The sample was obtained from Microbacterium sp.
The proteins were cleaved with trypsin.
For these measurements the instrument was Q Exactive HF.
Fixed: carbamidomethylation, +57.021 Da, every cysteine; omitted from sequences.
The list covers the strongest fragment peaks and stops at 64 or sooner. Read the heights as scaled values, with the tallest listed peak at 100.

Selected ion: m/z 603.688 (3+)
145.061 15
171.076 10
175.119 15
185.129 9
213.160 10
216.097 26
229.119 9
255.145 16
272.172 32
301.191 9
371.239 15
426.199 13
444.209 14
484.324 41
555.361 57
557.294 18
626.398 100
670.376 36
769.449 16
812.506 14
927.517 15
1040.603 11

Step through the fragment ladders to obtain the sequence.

Precursor record: m/z 603.688 | charge 3+ | neutral mass 1808.042 Da.

y series (read from the C-terminus; start 19.018, water plus a proton):
y1 175.119: +156.101 = R
y2 272.172: +97.053 = P
y3 371.239: +99.067 = V
y4 484.324: +113.085 = L/I
y5 555.361: +71.037 = A
y6 626.398: +71.037 = A
y8 812.506: +186.108 = a gap consistent with S + V
y9 927.517: +115.011 = D
y10 1040.603: +113.086 = L/I
Gap from the last y ion to MH+: 768.45 = a stretch of undetermined residues

From the N-terminus, the b series, with one proton (1.007) as its origin:
b2 145.061: +144.054 = a gap consistent with G + S
b3 216.097: +71.036 = A
b5 444.209: +228.112 = a gap consistent with D + L/I, or E + V, or M + P
b6 557.294: +113.085 = L/I
b7 670.376: +113.082 = L/I
b8 769.449: +99.073 = V

Partial sequence: [gap 144.054]A[gap 228.112]LLVLD[gap 186.108]AALVPR. Mass does not tell L from I, so L stands for either.

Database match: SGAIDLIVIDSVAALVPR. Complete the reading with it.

144.054 = SG (calculated 144.053)
228.112 = ID (calculated 228.111)
186.108 = SV (calculated 186.100)
Its calculated mass is 1808.041 Da, and the precursor gives 1808.042.

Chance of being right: 99%
Interpreted peaks: 145.06 b2, 175.12 y1, 185.13 internal AI, 213.16 internal IV, 216.10 b3, 229.12 internal ID, 255.15 y2-NH3, 272.17 y2, 371.24 y3, 426.20 b5-H2O, 444.21 b5, 484.32 y4, 555.36 y5, 557.29 b6, 626.40 y6, 670.38 b7, 769.45 b8, 812.51 y8, 927.52 y9, 1040.60 y10